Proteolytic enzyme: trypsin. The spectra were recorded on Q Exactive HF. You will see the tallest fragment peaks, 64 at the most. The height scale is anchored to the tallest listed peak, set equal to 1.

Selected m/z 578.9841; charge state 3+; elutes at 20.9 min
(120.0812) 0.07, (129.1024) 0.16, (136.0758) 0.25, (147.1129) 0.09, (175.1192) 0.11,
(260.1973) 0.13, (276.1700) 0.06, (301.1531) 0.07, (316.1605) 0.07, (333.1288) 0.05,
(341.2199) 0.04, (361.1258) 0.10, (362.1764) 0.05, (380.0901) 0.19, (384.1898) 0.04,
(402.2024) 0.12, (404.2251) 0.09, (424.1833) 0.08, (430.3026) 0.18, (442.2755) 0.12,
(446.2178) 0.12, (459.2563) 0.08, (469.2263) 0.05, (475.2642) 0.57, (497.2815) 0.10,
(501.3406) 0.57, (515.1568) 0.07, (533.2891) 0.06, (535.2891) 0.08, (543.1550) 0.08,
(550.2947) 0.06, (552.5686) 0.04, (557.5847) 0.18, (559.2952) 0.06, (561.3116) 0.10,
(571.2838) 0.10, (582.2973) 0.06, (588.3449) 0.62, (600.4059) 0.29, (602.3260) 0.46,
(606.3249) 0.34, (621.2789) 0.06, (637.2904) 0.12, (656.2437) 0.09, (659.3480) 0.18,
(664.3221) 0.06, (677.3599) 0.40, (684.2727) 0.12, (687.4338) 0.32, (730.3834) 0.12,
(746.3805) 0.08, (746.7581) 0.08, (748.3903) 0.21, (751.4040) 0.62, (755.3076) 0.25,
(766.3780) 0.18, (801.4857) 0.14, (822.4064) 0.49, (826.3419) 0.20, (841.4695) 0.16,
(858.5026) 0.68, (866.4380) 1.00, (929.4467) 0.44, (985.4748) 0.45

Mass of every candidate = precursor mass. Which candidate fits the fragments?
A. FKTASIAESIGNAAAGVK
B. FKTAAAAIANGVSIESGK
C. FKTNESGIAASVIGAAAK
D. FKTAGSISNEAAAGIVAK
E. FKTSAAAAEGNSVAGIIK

Select E (FKTSAAAAEGNSVAGIIK). Ion types: b and y; matched: 4 for A, 4 for B, 4 for C, 4 for D and 14 for E.

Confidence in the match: 99%
Matched peaks:
858.5026: y9
501.3406: y5
677.3599: b7
606.3249: b6
687.4338: y7
600.4059: y6
748.3903: b8
659.3480: b7-18
430.3026: y4
129.1024: y1-18
841.4695: y9-17
801.4857: y8
260.1973: y2
730.3834: y16^2
147.1129: y1
535.2891: b5
120.0812: F immonium
301.1531: int. NSV
276.1700: b2
341.2199: int. VAGI